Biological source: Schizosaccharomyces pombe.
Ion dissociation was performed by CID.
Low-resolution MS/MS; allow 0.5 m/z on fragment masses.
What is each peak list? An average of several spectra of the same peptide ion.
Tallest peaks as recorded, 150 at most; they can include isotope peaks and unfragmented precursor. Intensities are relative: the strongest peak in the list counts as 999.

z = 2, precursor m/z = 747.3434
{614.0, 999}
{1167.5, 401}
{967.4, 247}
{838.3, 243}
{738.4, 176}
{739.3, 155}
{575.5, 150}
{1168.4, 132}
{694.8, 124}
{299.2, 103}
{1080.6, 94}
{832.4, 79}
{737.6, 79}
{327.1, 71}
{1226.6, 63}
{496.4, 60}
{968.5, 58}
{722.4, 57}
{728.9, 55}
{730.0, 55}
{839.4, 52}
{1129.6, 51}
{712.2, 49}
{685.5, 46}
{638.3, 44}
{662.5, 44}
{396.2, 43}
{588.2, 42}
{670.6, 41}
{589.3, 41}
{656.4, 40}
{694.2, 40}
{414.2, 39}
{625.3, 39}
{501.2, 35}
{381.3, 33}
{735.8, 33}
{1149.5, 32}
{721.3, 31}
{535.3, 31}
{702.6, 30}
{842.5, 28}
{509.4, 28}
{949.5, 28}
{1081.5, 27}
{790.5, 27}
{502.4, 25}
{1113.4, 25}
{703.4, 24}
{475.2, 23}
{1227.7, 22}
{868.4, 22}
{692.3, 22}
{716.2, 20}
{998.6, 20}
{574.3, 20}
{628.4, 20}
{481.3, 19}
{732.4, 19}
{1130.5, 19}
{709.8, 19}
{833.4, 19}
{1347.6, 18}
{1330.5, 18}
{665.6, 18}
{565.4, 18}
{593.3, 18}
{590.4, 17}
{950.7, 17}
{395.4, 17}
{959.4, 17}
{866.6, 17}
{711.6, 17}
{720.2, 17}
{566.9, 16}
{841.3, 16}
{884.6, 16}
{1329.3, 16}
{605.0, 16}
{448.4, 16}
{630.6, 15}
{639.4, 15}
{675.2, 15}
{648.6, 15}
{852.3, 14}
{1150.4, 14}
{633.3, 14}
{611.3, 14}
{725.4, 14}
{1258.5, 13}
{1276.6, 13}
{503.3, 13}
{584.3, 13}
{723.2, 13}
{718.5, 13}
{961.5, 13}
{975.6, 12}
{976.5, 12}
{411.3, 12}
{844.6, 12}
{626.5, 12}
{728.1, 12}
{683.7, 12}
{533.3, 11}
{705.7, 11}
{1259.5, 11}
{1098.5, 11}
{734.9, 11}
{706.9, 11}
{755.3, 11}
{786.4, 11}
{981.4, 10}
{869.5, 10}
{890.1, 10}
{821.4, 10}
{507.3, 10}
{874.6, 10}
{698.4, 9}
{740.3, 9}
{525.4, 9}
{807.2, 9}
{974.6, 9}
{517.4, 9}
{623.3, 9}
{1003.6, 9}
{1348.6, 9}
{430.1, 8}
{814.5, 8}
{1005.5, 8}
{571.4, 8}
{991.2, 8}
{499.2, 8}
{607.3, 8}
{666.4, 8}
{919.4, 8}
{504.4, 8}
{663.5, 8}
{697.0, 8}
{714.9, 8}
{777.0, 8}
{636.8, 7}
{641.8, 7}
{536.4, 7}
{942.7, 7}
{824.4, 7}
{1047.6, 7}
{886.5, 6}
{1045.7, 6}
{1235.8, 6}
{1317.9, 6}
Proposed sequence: YYSLEVNEDYAK, probability 0.99
Modified residues: none | Chemical formula: C68H96N14O24 | Matched intensity: 40% | From protein: Probable catechol O-methyltransferase 1 (SPBC119.03, O42898) | Position in protein: 102-113 | Species: Schizosaccharomyces pombe | Order not shown by the fragments: E8-D9, Y10-K12
Explained peaks: 299.2 (a2), 327.1 (b2), 381.3 (y3), 396.2 (b3-H2O), 414.2 (b3), 575.5 (y10-H2O++), 625.3 (y5), 638.3 (b5-H2O), 639.4 (b5-H2O isotope), 656.4 (b5), 721.3 (y6-H2O), 738.4 (precursor-H2O++), 739.3 (y6), 740.3 (y6 isotope), 838.3 (y7), 839.4 (y7 isotope), 967.4 (y8), 968.5 (y8 isotope), 1080.6 (y9), 1081.5 (y9 isotope), 1113.4 (b9), 1149.5 (y10-H2O), 1150.4 (y10-H2O isotope), 1167.5 (y10), 1168.4 (y10 isotope)